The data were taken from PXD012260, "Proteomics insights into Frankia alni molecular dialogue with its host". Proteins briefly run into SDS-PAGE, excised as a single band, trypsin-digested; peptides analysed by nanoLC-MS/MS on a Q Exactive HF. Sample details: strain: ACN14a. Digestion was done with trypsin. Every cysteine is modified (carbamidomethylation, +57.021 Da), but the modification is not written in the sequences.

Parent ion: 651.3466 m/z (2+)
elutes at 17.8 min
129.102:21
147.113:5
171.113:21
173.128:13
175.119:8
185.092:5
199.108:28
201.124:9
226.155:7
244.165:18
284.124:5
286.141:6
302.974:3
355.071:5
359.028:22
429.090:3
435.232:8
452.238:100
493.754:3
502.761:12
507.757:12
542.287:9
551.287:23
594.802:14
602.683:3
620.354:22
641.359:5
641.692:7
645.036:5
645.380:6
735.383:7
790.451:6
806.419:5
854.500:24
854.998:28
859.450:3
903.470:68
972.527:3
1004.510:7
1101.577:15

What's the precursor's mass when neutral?
That works out to 1300.679 Da: (m/z − 1.00728) × 2.

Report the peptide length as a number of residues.
It has 12 residues.

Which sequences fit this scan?
1. ISPTPADGKPYR (near certain)

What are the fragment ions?
171.113 PT-CO internal; 173.128 a2; 175.119 y1; 185.092 SP internal; 199.108 PT internal; 201.124 b2; 226.155 KP internal; 284.124 PAD internal; 286.141 SPT internal; 435.232 y3; 452.238 y8++; 493.754 y9-H2O++; 502.761 y9++; 542.287 y10-H2O++; 551.287 y10++; 594.802 y11++; 620.354 y5; 735.383 y6; 806.419 y7; 903.470 y8; 1004.510 y9; 1101.577 y10